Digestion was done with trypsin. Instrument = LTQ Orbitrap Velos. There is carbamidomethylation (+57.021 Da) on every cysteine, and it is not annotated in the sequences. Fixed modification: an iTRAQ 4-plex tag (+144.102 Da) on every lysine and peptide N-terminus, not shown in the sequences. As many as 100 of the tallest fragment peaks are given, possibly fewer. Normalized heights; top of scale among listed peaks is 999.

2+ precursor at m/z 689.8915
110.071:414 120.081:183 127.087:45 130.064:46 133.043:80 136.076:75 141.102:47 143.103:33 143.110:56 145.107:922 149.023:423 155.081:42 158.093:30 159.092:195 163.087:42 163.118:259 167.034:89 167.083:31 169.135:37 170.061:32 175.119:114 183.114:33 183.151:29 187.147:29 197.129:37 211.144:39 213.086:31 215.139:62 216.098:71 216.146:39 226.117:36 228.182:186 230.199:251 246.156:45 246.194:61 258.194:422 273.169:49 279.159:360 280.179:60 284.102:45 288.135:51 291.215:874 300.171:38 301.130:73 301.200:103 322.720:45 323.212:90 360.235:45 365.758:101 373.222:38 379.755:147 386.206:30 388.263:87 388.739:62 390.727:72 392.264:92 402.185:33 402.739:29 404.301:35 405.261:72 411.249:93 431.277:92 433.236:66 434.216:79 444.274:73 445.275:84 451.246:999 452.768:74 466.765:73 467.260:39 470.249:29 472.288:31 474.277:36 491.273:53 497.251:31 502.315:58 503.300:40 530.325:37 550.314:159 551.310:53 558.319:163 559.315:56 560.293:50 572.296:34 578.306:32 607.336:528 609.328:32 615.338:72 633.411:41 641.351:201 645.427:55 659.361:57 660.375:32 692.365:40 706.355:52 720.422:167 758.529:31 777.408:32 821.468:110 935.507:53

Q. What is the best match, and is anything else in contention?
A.
1. LWNTLGVCK [firm]

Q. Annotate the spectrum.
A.
133.04: imm. C(cam)
159.09: imm. W
230.20: a_1
258.19: b_1
291.22: y_1
386.21: internal NTLG
433.24: y_2-H2O
434.22: y_2-NH3
444.27: b_2
451.25: y_2
530.33: a_3
550.31: y_3
558.32: b_3
607.34: y_4
641.35: b_4-H2O
659.36: b_4
720.42: y_5
821.47: y_6
935.51: y_7

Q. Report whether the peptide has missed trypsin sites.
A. No, none.

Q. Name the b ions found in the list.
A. b1, b2, b3 and b4.